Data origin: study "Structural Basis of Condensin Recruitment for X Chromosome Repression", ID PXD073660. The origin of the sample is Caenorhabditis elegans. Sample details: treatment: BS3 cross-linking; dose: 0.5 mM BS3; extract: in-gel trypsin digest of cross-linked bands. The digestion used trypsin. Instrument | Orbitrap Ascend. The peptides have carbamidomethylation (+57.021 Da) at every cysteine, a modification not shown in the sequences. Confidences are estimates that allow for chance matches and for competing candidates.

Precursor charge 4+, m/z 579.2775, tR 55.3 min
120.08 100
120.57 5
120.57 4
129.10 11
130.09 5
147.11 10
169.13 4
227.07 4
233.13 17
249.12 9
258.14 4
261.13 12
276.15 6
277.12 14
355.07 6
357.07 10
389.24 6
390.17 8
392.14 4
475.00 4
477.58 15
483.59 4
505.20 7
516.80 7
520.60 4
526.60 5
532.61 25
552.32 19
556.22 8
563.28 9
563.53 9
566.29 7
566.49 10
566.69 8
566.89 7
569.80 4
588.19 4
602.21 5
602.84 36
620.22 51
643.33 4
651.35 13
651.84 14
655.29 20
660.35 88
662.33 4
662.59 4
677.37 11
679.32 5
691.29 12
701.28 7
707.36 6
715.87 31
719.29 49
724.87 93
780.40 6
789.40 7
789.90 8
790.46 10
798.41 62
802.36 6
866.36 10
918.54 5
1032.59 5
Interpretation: M[Oxidation]LEDDVFEDTANKICKLEK
Certainty: confident
Error: -2.6 ppm; Bond coverage: 15 of 18; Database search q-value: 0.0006; Protein match: Chromosome condensation protein dpy-27 (dpy-27, P48996); Protein positions: 1112-1130; Organism: Caenorhabditis elegans; Observed mass: 2313.081 Da
Matched peaks:
immonium F	120.08
y(1)-H2O	129.10
y(1)-NH3	130.09
y(1)	147.11
a(2)	233.13
internal FE-CO	249.12
y(2)-H2O	258.14
b(2)	261.13
y(2)	276.15
internal FE	277.12
y(3)	389.24
b(3)	390.17
internal FED	392.14
y(12)(3+)	483.59
b(4)	505.20
y(8)(2+)	516.80
y(13)(3+)	532.61
y(9)(2+)	552.32
b(5)-CH4SO	556.22
precursor-CH4SO(4+)	563.28
precursor-CH4SO(4+) iso1	563.53
b(5)-H2O	602.21
y(10)(2+)	602.84
b(5)	620.22
y(11)-H2O(2+)	651.35
y(11)-NH3(2+)	651.84
b(6)-CH4SO	655.29
y(11)(2+)	660.35
y(5)	677.37
a(6)	691.29
b(6)-H2O	701.28
y(12)-H2O(2+)	715.87
b(6)	719.29
y(12)(2+)	724.87
y(13)-H2O(2+)	789.40
y(13)-H2O(2+) iso1	789.90
y(13)(2+)	798.41
b(7)-CH4SO	802.36
b(7)	866.36
y(7)	918.54
y(8)	1032.59